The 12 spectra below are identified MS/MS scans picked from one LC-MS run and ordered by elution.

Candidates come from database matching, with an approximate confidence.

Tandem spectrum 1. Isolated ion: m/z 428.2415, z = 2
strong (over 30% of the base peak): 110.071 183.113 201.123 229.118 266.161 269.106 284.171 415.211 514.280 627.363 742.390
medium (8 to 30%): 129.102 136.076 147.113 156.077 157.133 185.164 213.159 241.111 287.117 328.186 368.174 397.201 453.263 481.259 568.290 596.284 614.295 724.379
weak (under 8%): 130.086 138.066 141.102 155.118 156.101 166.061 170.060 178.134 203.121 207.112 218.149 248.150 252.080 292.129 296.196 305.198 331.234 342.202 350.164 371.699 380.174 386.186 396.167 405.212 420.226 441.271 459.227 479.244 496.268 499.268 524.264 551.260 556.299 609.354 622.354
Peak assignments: y1 = 147.113 | y2 = 284.171 | y3 = 415.211 | y4 = 514.280 | y5 = 627.363 | y6 = 742.390 | y6++ = 371.699 | b2 = 229.118 | b3 = 342.202 | b4 = 441.271 | y1-H2O = 129.102 | y1-NH3 = 130.086 | y2-H2O = 266.161 | y3-H2O = 397.201 | y4-H2O = 496.268 | y6-H2O = 724.379 | a2 = 201.123 | int. IV-CO = 185.164 | int. IV = 213.159 | int. MH-CO = 241.111 | int. MH = 269.106 | int. DIV = 328.186 | int. VMH = 368.174 | int. DIVM = 459.227 | int. IVMH = 481.259 | immonium H = 110.071
What it could be:
#1 LDIVMHK [confident]
PTMs: none | Calculated mass: 854.4684 Da | Bonds covered: 6 of 6 | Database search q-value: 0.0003 | Neutral mass: 854.468 Da | Residues whose order the peaks leave open: none

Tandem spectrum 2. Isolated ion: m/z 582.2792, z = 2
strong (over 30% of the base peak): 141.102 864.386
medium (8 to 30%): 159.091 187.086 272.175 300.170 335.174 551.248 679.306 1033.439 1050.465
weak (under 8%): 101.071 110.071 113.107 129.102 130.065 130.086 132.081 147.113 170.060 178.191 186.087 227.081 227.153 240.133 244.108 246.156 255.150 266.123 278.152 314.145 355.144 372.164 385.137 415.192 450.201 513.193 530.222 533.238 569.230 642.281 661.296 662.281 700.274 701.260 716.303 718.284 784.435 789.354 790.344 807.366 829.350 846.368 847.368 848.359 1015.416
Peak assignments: y1 = 147.113 | y2 = 278.152 | y3 = 335.174 | y4 = 450.201 | y5 = 551.248 | y6 = 679.306 | y7 = 807.366 | y8 = 864.386 | y9 = 1050.465 | b2 = 300.170 | y1-H2O = 129.102 | y1-NH3 = 130.086 | y5-H2O = 533.238 | y6-H2O = 661.296 | y6-NH3 = 662.281 | y7-H2O = 789.354 | y7-NH3 = 790.344 | y8-H2O = 846.368 | y8-NH3 = 847.368 | y9-NH3 = 1033.439 | a2 = 272.175 | int. GQ = 186.087 | int. WG = 244.108 | int. GQQ = 314.145 | int. WGQ = 372.164 | int. GQQT = 415.192 | immonium Q = 101.071 | immonium W = 159.091
What it could be:
#1 IWGQQTDGMK [confident]
PTMs: none | Calculated mass: 1162.5441 Da | Bonds covered: 9 of 9 | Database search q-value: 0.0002 | Neutral mass: 1162.544 Da | Residues whose order the peaks leave open: none

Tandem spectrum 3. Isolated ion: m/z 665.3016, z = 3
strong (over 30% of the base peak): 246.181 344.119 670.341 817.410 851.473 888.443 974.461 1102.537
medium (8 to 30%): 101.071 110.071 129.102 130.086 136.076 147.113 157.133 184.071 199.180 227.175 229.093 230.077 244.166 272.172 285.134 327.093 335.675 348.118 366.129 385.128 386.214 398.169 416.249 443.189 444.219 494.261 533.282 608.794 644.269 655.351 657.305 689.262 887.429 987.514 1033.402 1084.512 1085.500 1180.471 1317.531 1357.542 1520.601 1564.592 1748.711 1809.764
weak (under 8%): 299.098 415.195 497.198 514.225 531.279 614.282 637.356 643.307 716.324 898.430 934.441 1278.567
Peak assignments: y1 = 147.113 | y2 = 246.181 | y5 = 637.356 | y7 = 934.441 | y11 = 1278.567 | y15 = 1809.764 | b6 = 716.324 | b12 = 1357.542 | b13 = 1520.601 | b15 = 1748.711 | y1-H2O = 129.102 | y1-NH3 = 130.086 | a2 = 157.133 | a3 = 244.166 | int. SC(+57.02)H = 385.128 | immonium H = 110.071 | immonium Y = 136.076
What it could be:
#1 AISC(+57.02)HFASADC(+57.02)HYIDVK [confident]
PTMs: carbamidomethylation on C4 and carbamidomethylation on C11 | Calculated mass: 1992.8822 Da | Bonds covered: 7 of 16 | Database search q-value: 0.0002 | Neutral mass: 1992.883 Da | Residues whose order the peaks leave open: A1-I2, S3-F6, A7-D10, C11-H12, I14-D15
Probably co-isolated: LLQSPC(+57.02)VDTAPK (2+, m/z 664.85): b2 = 227.175 | y4 = 416.249 | y5 = 531.279 | y8 = 887.429 | y9 = 974.461

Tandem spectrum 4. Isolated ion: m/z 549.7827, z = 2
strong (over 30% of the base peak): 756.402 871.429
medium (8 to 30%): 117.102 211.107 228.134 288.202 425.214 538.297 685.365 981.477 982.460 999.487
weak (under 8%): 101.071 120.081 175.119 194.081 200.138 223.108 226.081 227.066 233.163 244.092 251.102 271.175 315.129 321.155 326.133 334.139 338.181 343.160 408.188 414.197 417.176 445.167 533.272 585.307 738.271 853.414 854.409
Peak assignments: y1 = 175.119 | y2 = 338.181 | y3 = 425.214 | y4 = 538.297 | y5 = 685.365 | y6 = 756.402 | y7 = 871.429 | y8 = 999.487 | b2 = 228.134 | b3 = 343.160 | b4 = 414.197 | y2-NH3 = 321.155 | y3-NH3 = 408.188 | y7-H2O = 853.414 | y7-NH3 = 854.409 | y8-H2O = 981.477 | y8-NH3 = 982.460 | b2-NH3 = 211.107 | b3-NH3 = 326.133 | a2 = 200.138 | int. SY-CO = 223.108 | int. QD = 244.092 | int. SY = 251.102 | int. QDA = 315.129 | int. DAF = 334.139 | immonium Q = 101.071 | immonium F = 120.081
What it could be:
#1 VQDAFISYR [confident]
PTMs: none | Calculated mass: 1097.5506 Da | Bonds covered: 8 of 8 | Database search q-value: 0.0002 | Neutral mass: 1097.551 Da | Residues whose order the peaks leave open: none

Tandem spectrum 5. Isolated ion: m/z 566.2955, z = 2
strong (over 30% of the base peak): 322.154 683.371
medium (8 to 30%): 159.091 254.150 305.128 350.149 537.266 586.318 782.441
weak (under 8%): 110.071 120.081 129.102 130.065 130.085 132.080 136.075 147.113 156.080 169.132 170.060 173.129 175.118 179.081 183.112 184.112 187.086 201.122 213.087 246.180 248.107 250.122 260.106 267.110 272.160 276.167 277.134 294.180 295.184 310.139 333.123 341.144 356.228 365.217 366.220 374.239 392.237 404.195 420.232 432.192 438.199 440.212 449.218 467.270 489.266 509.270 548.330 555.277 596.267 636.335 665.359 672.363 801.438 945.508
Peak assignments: y1 = 147.113 | y2 = 246.180 | y3 = 374.239 | y4 = 489.266 | y5 = 586.318 | y6 = 683.371 | y7 = 782.441 | y8 = 945.508 | b2 = 350.149 | b3 = 449.218 | y1-H2O = 129.102 | y1-NH3 = 130.085 | y3-H2O = 356.228 | y6-H2O = 665.359 | a2 = 322.154 | int. PD = 213.087 | int. VPP = 294.180 | int. PPD = 310.139 | int. PDQ = 341.144 | int. PPDQ = 438.199 | int. PDQV = 440.212 | int. PPDQV = 537.266 | immonium Y = 136.075 | immonium W = 159.091
What it could be:
#1 WYVPPDQVK [confident]
PTMs: none | Calculated mass: 1130.5760 Da | Bonds covered: 8 of 8 | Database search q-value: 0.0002 | Neutral mass: 1130.576 Da | Residues whose order the peaks leave open: none

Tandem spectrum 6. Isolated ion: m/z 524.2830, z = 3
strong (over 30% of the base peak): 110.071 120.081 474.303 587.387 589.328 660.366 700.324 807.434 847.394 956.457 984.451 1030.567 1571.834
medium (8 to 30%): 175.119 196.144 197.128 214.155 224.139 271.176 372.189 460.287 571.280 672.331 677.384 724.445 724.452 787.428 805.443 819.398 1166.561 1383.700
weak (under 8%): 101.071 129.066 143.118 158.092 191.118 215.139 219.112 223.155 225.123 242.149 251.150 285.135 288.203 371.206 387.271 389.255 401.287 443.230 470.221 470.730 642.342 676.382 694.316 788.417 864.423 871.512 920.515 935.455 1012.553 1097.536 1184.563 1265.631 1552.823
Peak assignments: y1 = 175.119 | y2 = 288.203 | y3 = 387.271 | y4 = 474.303 | y5 = 587.387 | y6 = 724.445 | y7 = 871.512 | b5 = 571.280 | b6 = 700.324 | b7 = 847.394 | b8 = 984.451 | b9 = 1097.536 | b10 = 1184.563 | y1-NH3 = 158.092 | y2-NH3 = 271.176 | y11-NH3 = 1383.700 | b10-H2O = 1166.561 | b11-H2O = 1265.631 | a2 = 143.118 | a6 = 672.331 | a7 = 819.398 | a8 = 956.457 | int. HI-CO = 223.155 | int. HI = 251.150 | int. FH = 285.135 | immonium H = 110.071 | immonium F = 120.081
What it could be:
#1 GLREDEFHISVIR [confident]
PTMs: none | Calculated mass: 1569.8263 Da | Bonds covered: 8 of 12 | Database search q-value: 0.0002 | Neutral mass: 1569.827 Da | Residues whose order the peaks leave open: G1-D5

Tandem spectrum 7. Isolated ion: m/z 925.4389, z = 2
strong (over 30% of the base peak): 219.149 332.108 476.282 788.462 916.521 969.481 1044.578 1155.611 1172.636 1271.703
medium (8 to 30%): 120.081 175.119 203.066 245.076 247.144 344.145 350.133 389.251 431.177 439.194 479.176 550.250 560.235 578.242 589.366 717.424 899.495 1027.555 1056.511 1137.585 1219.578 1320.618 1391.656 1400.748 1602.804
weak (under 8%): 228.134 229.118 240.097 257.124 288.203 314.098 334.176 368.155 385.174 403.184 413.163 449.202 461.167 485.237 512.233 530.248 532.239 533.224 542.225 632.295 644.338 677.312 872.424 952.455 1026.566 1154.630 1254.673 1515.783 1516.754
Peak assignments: y1 = 175.119 | y6 = 644.338 | y8 = 872.424 | y9 = 969.481 | y9++ = 485.237 | y10 = 1056.511 | y11 = 1219.578 | y12 = 1320.618 | y13 = 1391.656 | b6 = 530.248 | y9-NH3 = 952.455
What it could be:
#1 SNSGLATYSPPMGPVSER [fairly confident]
PTMs: none | Calculated mass: 1848.8676 Da | Bonds covered: 8 of 17 | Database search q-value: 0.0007 | Neutral mass: 1848.863 Da | Residues whose order the peaks leave open: S1-L5, P11-M12, G13-E17

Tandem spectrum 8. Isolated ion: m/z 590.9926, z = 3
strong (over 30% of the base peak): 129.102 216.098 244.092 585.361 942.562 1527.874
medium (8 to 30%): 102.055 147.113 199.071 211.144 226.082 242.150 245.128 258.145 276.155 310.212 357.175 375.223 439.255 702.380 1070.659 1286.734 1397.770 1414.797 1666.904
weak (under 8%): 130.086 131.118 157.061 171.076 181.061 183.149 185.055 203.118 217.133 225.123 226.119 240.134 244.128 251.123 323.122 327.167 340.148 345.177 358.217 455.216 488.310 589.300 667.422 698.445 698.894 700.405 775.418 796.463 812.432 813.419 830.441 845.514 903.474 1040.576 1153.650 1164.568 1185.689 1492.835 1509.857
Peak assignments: y1 = 147.113 | y2 = 276.155 | y3 = 375.223 | y4 = 488.310 | y5 = 585.361 | y6 = 698.445 | y7 = 845.514 | y8 = 942.562 | y9 = 1070.659 | y10 = 1185.689 | y11 = 1286.734 | y12 = 1414.797 | y13 = 1527.874 | b2 = 244.092 | b3 = 357.175 | y1-H2O = 129.102 | y1-NH3 = 130.086 | y2-H2O = 258.145 | y12-NH3 = 1397.770 | y12-H2O++ = 698.894 | y13-H2O = 1509.857 | b2-H2O = 226.082 | b3-NH3 = 340.148 | b8-NH3++ = 455.216 | a2 = 216.098 | int. IP-CO = 183.149 | int. IP = 211.144 | int. PF-CO = 217.133 | int. LQ = 242.150 | int. DK = 244.128 | int. PF = 245.128 | int. PLV = 310.212 | int. TDK-H2O = 327.167 | int. TDK = 345.177 | int. PLVE = 439.255 | int. PFIPLV = 667.422 | immonium E = 102.055
What it could be:
#1 NELQTDKPFIPLVEK [confident]
PTMs: none | Calculated mass: 1769.9564 Da | Bonds covered: 13 of 14 | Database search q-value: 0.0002 | Neutral mass: 1769.956 Da | Residues whose order the peaks leave open: N1-E2

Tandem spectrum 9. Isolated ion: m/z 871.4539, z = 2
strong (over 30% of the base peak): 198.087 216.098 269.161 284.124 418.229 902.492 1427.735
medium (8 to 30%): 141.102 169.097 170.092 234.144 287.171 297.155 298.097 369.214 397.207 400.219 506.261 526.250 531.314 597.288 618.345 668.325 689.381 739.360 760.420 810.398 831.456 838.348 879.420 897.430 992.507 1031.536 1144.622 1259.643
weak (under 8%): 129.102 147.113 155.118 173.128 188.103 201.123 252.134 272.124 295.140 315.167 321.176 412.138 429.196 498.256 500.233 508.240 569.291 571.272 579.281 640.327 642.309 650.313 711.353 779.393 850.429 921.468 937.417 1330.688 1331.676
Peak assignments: y1 = 147.113 | y2 = 234.144 | y3 = 321.176 | y4 = 418.229 | y5 = 531.314 | y6 = 618.345 | y7 = 689.381 | y8 = 760.420 | y9 = 831.456 | y10 = 902.492 | y11 = 1031.536 | y12 = 1144.622 | y13 = 1259.643 | y14 = 1330.688 | y15 = 1427.735 | b3 = 216.098 | b4 = 315.167 | y1-H2O = 129.102 | y4-H2O = 400.219 | b3-H2O = 198.087 | b4-H2O = 297.155 | a3 = 188.103 | a4 = 287.171 | int. PA-CO = 141.102 | int. PA = 169.097 | int. TV-CO = 173.128 | int. TV = 201.123 | int. EAA = 272.124 | int. PAD = 284.124 | int. TVPA = 369.214 | int. PADL = 397.207 | int. ADLE = 429.196 | int. PADLE = 526.250 | int. PADLEA = 597.288
What it could be:
#1 GGTVPADLEAAAASLPSSK [confident]
PTMs: none | Calculated mass: 1740.8894 Da | Bonds covered: 16 of 18 | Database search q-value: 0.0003 | Neutral mass: 1740.893 Da | Residues whose order the peaks leave open: G1-T3

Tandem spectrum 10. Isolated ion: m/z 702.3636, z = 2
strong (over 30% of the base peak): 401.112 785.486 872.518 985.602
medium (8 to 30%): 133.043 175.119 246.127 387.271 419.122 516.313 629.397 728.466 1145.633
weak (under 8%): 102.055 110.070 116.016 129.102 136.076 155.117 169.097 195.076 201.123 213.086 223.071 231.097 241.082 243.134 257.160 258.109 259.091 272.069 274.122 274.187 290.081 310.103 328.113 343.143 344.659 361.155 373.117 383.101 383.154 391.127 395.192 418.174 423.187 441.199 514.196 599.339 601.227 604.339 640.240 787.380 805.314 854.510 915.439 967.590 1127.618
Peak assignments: y1 = 175.119 | y2 = 274.187 | y3 = 387.271 | y4 = 516.313 | y5 = 629.397 | y6 = 728.466 | y7 = 785.486 | y8 = 872.518 | y9 = 985.602 | y10 = 1145.633 | b2 = 259.091 | b3 = 419.122 | y2-NH3 = 257.160 | y8-H2O = 854.510 | y9-H2O = 967.590 | y10-H2O = 1127.618 | b2-H2O = 241.082 | b3-H2O = 401.112 | b4-H2O = 514.196 | b5-H2O = 601.227 | a1 = 102.055 | a2 = 231.097 | a3 = 391.127 | int. LS = 201.123 | int. LE = 243.134 | int. C(+57.02)L-CO = 246.127 | int. EC(+57.02)-H2O = 272.069 | int. C(+57.02)L = 274.122 | int. EC(+57.02) = 290.081 | int. C(+57.02)LS-H2O = 343.143 | int. C(+57.02)LS = 361.155 | int. C(+57.02)LSG = 418.174 | immonium C(cam) = 133.043
What it could be:
#1 EEC(+57.02)LSGVLELVR [confident]
PTMs: carbamidomethylation on C3 | Calculated mass: 1402.7126 Da | Bonds covered: 10 of 11 | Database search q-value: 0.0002 | Neutral mass: 1402.713 Da | Residues whose order the peaks leave open: none

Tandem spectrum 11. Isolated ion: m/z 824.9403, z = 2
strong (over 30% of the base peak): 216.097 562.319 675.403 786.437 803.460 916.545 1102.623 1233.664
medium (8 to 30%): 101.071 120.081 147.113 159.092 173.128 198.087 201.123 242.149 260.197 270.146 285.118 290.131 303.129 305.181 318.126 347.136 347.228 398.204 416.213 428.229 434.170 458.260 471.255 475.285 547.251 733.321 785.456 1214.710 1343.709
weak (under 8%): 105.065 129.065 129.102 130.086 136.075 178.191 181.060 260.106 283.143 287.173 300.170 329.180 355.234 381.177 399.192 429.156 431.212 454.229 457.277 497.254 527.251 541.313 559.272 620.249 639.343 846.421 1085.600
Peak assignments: y1 = 147.113 | y2 = 260.197 | y3 = 347.228 | y4 = 475.285 | y5 = 562.319 | y6 = 675.403 | y7 = 803.460 | y8 = 916.545 | y9 = 1102.623 | y10 = 1233.664 | b2 = 201.123 | b4 = 416.213 | b5 = 547.251 | b7 = 846.421 | y1-H2O = 129.102 | y1-NH3 = 130.086 | y4-H2O = 457.277 | y4-NH3 = 458.260 | y7-H2O = 785.456 | y7-NH3 = 786.437 | y9-NH3 = 1085.600 | y11-H2O = 1343.709 | b3-H2O = 270.146 | b4-H2O = 398.204 | a2 = 173.128 | int. SQ-H2O = 198.087 | int. SQ = 216.097 | int. LQ = 242.149 | int. QM = 260.106 | int. SSQ-H2O = 285.118 | int. MW-CO = 290.131 | int. WL = 300.170 | int. SSQ = 303.129 | int. MW = 318.126 | int. QLS = 329.180 | int. SQM = 347.136 | int. LQL = 355.234 | int. WLQ = 428.229 | int. MWL = 431.212 | int. SSQM = 434.170 | int. WLQL = 541.313 | int. QMWL = 559.272 | immonium Q = 101.071 | immonium W = 159.092
What it could be:
#1 ISSQMWLQLSQSLK [confident]
PTMs: none | Calculated mass: 1647.8654 Da | Bonds covered: 11 of 13 | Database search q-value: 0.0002 | Neutral mass: 1647.866 Da | Residues whose order the peaks leave open: I1-S2, S3-Q4

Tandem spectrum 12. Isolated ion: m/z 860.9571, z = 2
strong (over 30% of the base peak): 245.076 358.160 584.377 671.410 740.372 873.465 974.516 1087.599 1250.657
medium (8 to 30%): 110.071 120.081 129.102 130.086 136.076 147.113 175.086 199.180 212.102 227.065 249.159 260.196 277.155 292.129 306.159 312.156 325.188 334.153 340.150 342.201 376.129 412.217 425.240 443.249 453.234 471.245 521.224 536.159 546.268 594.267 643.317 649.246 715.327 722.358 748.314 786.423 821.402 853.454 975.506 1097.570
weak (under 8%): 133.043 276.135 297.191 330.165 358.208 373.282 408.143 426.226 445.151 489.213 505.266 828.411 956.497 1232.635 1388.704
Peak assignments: y1 = 147.113 | y2 = 260.196 | y3 = 373.282 | y5 = 584.377 | y6 = 671.410 | y7 = 786.423 | y8 = 873.465 | y9 = 974.516 | y10 = 1087.599 | y11 = 1250.657 | b2 = 245.076 | b3 = 358.160 | b4 = 471.245 | y1-H2O = 129.102 | y1-NH3 = 130.086 | y9-H2O = 956.497 | y11-H2O = 1232.635 | b2-H2O = 227.065 | b3-H2O = 340.150 | b4-H2O = 453.234 | a3 = 330.165 | a4 = 443.249 | int. PN = 212.102 | int. IY-CO = 249.159 | int. IY = 277.155 | int. PNI = 325.188 | int. DLI = 342.201 | int. SPNI = 412.217 | int. DLIY = 505.266 | immonium Y = 136.076
What it could be:
#1 EDLIYLTSDSPNILK [confident]
PTMs: none | Calculated mass: 1719.8931 Da | Bonds covered: 12 of 14 | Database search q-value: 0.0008 | Neutral mass: 1719.900 Da | Residues whose order the peaks leave open: E1-D2, P11-N12

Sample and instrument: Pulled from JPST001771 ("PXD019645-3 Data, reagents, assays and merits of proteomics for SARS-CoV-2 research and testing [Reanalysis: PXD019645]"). The study provides deep proteomes of cell line models used in SARS-CoV-2 research (Calu-3, Caco-2, ACE2-transfected A549, Vero E6) and follows proteome changes upon SARS-CoV-2 infection of Vero E6 cells. It also builds spectral libraries for DIA and PRM assays of viral proteins. Sample conditions: material: cells. Digestion of the proteins employed trypsin. Instrument for these spectra: Orbitrap Fusion Lumos.